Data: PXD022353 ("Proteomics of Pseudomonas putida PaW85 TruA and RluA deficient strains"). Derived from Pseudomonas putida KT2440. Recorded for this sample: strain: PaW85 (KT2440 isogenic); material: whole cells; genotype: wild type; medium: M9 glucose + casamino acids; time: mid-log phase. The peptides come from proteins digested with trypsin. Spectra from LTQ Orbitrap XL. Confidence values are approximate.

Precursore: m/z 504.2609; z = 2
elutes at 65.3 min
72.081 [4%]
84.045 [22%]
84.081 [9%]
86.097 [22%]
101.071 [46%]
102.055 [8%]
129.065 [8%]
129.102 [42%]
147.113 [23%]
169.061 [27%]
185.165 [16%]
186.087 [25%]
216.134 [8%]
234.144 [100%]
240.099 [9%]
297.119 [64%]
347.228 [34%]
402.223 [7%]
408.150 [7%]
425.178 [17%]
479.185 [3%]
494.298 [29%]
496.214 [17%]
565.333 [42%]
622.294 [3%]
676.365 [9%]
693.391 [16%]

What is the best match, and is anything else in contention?
EGQQAFLSK
How sure: almost certain

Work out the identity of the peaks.
147.113 (y1), 234.144 (y2), 347.228 (y3), 494.298 (y4), 565.333 (y5), 693.391 (y6), 129.102 (y1-H2O), 216.134 (y2-H2O), 676.365 (y6-NH3), 402.223 (y7-H2O(2+)), 169.061 (b2-H2O), 297.119 (b3-H2O), 425.178 (b4-H2O), 496.214 (b5-H2O), 102.055 (a1), 186.087 (internal GQ), 84.045 (immonium E-H2O), 84.081 (immonium K-NH3), 86.097 (immonium L/I), 101.071 (immonium Q)